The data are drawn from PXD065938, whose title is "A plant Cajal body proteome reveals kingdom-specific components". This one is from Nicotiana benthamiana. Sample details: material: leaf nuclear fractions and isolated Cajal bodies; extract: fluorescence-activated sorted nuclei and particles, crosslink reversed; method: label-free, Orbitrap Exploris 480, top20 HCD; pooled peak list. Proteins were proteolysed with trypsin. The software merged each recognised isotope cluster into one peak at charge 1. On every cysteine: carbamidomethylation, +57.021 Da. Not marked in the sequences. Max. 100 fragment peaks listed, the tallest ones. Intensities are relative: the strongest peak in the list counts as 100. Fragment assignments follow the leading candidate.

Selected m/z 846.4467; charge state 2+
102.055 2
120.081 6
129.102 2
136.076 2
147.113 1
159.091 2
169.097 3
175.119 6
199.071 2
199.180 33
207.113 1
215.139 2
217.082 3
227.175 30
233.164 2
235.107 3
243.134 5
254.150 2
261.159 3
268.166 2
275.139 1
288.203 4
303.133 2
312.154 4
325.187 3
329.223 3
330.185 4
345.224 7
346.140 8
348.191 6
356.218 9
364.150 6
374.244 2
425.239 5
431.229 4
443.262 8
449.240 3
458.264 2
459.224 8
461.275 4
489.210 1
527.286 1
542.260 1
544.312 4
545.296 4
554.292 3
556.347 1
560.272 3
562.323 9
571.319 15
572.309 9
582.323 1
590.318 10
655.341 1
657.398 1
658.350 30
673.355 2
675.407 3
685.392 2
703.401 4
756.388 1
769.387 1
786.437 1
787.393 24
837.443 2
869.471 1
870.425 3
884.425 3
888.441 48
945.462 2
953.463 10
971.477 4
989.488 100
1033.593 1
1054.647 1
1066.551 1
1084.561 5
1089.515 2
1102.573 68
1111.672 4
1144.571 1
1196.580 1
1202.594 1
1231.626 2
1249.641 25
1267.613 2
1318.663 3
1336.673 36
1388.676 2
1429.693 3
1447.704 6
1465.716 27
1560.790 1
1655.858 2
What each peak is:
y1 +R	175.119
y2 +L	288.203
y3 +G	345.224
y5 +PE	571.319
y6 +S	658.350
y7 +E	787.393
y8 +T	888.441
y9 +T	989.488
y10 +L	1102.573
y11 +F	1249.641
y12 +S	1336.673
y13 +E	1465.716
b2 +LL	227.175
b3 +E	356.218
b5 +SF	590.318
b6 +L	703.401
y5-17	554.292
y7-18	769.387
y8-18	870.425
y9-18	971.477
y10-18	1084.561
y11-18	1231.626
y12-18	1318.663
y13-18	1447.704
y14-18	1560.790
b4-18	425.239
b5-18	572.309
b6-18	685.392
b7-18	786.437
a2	199.180
a5	562.323
a6	675.407
p-18^2	837.443
ES-18 internal	199.071
SF-28 internal	207.113
LT internal	215.139
ES internal	217.082
FL-28 internal	233.164
SF internal	235.107
LE internal	243.134
FL internal	261.159
ESF-18 internal	346.140
SFL internal	348.191
ESF internal	364.150
SFLT internal	449.240
imm E	102.055
imm F	120.081
Candidates, best first: {"LLESFLTTESPEGLR": 0.99}
Monoisotopic mass: 1690.8778 Da
Mass error: +0.6 ppm
Matched intensity: 83%
Bond coverage: 12 of 14
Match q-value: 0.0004
Neutral mass: 1690.879 Da